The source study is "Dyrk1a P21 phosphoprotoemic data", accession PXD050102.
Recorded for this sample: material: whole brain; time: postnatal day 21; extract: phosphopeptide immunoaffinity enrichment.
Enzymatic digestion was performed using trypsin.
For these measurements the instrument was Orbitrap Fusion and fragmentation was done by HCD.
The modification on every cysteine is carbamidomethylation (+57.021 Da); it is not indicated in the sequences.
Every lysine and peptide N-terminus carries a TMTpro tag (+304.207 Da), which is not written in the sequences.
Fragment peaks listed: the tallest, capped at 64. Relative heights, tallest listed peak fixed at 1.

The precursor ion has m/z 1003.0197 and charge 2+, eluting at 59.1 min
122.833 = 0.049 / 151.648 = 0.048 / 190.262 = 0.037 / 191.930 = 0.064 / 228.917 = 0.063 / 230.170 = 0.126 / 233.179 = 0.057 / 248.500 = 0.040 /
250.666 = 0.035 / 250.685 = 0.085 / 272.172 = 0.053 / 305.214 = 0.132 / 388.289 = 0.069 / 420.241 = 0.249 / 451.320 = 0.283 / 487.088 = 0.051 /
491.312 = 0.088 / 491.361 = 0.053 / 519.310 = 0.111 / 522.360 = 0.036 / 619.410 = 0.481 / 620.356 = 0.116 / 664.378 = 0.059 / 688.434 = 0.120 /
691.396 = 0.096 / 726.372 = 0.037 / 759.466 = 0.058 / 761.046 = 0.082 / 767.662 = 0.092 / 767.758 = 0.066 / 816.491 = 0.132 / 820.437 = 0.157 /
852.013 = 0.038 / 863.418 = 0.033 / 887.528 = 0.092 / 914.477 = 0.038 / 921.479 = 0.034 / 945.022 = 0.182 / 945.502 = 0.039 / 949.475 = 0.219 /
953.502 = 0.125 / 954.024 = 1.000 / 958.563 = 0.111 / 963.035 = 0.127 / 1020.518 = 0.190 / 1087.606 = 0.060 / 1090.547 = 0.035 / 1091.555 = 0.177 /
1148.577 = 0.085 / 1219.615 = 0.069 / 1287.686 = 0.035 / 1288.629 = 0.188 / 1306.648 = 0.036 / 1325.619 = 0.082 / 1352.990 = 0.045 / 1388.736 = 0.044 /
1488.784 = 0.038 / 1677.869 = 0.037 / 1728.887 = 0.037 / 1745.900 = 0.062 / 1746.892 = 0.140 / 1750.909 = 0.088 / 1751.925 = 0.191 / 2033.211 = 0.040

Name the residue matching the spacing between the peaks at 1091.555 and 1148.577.
Gap: 57.022 | Match: glycine (G) | Residue mass: 57.021

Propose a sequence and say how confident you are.
DVTAEEAAGAS[+79.9663]PAK, 99%

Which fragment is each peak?
ion	m/z
precursor-98^2+	954.024
y3	619.410
y1	451.320
b1	420.241
b6	949.475
b7	1020.518
b11-98	1288.629
b8	1091.555
b5	820.437
y6-98	816.491
tag ion	305.214
y4-98	688.434
b3	620.356
y8-98	958.563
b2	519.310
b4	691.396
y7-98	887.528
a2	491.312
b9	1148.577
b10	1219.615
y9-98	1087.606
y5-98	759.466
y12-98	1388.736
y2	522.360
y11-98	1287.686
a6	921.479

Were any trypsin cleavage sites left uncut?
Missed sites: 0.

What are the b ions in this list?
b1, b2, b3, b4, b5, b6, b7, b8, b9 and b10.